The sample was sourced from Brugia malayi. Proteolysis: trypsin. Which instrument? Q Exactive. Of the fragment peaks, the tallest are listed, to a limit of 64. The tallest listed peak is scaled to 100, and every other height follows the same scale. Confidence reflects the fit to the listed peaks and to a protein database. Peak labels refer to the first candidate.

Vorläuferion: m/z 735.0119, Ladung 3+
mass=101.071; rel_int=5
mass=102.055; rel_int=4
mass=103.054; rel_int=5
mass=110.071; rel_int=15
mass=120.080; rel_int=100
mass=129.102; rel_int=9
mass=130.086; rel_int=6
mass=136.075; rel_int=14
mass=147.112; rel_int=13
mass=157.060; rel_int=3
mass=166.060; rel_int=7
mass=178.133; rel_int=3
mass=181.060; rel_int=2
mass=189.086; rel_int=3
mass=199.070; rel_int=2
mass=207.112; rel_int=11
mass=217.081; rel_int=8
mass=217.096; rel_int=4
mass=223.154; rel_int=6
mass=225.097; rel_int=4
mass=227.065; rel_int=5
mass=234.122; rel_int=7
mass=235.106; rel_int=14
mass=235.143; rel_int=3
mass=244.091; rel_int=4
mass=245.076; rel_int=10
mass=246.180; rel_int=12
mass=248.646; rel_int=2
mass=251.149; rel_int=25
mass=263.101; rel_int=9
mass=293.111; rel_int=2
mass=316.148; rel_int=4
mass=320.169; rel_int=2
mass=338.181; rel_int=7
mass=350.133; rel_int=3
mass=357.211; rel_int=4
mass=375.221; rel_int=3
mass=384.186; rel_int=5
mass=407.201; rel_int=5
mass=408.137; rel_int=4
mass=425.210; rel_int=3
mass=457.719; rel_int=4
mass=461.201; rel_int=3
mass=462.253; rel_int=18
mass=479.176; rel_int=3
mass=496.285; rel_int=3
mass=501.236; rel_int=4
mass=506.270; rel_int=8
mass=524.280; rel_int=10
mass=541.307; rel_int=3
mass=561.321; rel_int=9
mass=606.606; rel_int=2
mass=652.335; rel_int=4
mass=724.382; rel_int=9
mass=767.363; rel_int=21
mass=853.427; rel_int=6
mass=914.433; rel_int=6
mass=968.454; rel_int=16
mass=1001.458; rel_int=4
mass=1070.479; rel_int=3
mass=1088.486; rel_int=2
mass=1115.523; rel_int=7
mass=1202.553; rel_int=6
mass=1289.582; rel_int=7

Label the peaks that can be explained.
immonium F (120.080), b2 (251.149), b7 (767.363), y4 (462.253), y8 (968.454), immonium H (110.071), immonium Y (136.075), int. FS (235.106), y1 (147.112), y2 (246.180), int. FS-CO (207.112), int. DE (245.076), b5 (524.280), int. DF (263.101), y5 (561.321), y6 (724.382), y1-H2O (129.102), b5-H2O (506.270), int. SE (217.081), y9 (1115.523), y11 (1289.582), b3 (338.181), y7 (853.427), b8 (914.433), y1-NH3 (130.086), y10 (1202.553), a2 (223.154), b7(2+) (384.186), immonium Q (101.071), int. DE-H2O (227.065), b4-H2O (407.201), b8(2+) (457.719), y3-H2O (357.211), b6 (652.335), int. QD (244.091), int. HS (225.097), int. FS-H2O (217.096), b9 (1001.458), immonium E (102.055), int. DEY (408.137), int. VSE (316.148), b9(2+) (501.236), int. DFS (350.133), b10-H2O (1070.479), y3 (375.221), int. SFDE (479.176), int. SE-CO (189.086), a5 (496.285), b4 (425.210), b10 (1088.486), int. SE-H2O (199.070), b3-H2O (320.169), int. EY (293.111)

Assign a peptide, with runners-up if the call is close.
LHSSVQDFSSFDEYVSEVK, probability 99%

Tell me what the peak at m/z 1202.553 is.
m/z 1202.553: y10, the last 10 residues (SFDEYVSEVK), charge 1+.

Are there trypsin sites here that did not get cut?
No site was missed.

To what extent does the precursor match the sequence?
The error is +1.0 ppm relative to the theoretical m/z of 735.0112.

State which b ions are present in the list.
b2, b3, b4, b5, b6, b7, b8, b9 and b10.